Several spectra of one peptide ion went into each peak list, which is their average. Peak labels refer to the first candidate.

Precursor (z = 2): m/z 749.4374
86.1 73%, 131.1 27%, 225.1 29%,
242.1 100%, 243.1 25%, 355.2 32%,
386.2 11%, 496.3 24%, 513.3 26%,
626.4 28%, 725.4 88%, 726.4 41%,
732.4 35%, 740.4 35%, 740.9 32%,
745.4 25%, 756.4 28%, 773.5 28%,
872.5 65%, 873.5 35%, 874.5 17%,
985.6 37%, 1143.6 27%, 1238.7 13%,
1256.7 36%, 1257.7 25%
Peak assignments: 725.4 y7, 872.5 y8 +F, 985.6 y9 +L, 1143.6 y11 +GT, 1256.7 y12 +L, 242.1 b2 +LQ, 355.2 b3 +L, 513.3 b5 +GT, 626.4 b6 +L, 773.5 b7 +F, 225.1 b2-NH3, 496.3 b5-NH3, 756.4 b7-NH3, 745.4 a7, 1238.7 b12 or y12-H2O, 740.4 prec-H2O++, 726.4 y7 M+1, 873.5 y8 M+1, 1257.7 y12 M+1
Interpretation: LQLGTLFPPAEALK
Posterior probability: 90%
Also possible: -
Mods: none
Molecular formula: C71H116N16O19
Calculated monoisotopic mass: 1496.8603 Da
Share of listed intensity explained: 77%
Bonds covered: 5 of 13
Protein match: Enoyl-CoA delta isomerase 1, mitochondrial (Eci1, P23965)
Residues: 193-206

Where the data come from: Material from Rattus norvegicus was analysed. Fragmentation method: CID. The fragment scans are low resolution (about ±0.5 m/z).